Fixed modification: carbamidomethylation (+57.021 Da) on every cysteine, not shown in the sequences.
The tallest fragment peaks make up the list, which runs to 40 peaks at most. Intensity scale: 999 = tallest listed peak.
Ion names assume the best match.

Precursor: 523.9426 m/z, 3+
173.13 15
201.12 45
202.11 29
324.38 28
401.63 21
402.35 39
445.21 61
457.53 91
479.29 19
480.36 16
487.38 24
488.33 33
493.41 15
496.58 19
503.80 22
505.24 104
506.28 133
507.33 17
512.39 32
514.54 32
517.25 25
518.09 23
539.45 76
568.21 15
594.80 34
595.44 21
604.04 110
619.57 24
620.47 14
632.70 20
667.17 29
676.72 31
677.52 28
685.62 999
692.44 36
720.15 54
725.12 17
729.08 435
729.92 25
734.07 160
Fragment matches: 488.33 (y4), 692.44 (y6 +GF), 539.45 (y9++ +EKQ), 604.04 (y10++ +E), 685.62 (y11++ +Y), 457.53 (y11+++), 729.08 (y12++ +S), 201.12 (b2 +LS)
Peptide matches: {"LSYEEKQGFEIVK": "99%"}
Modifications: none | Elemental formula: C72H112N16O23 | Monoisotopic mass: 1568.8086 Da | Protein's organism: Borreliella burgdorferi | Precursor neutral mass: 1568.806 Da | Residues whose order the peaks leave open: E5-Q7, G8-F9, E10-K13

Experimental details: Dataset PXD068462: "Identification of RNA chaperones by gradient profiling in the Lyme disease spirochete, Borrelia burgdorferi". Species of origin: Borreliella burgdorferi. Conditions of this sample: run type: fraction series; strain: B31-5A4; material: cell lysate; medium: BSK-II medium; extract: glycerol gradient 10-40% fraction; fraction: fraction 7. Digestion: trypsin. The spectra come from LTQ Orbitrap Velos, and fragmentation was by CID. Fragment m/z values are accurate only to about 0.5.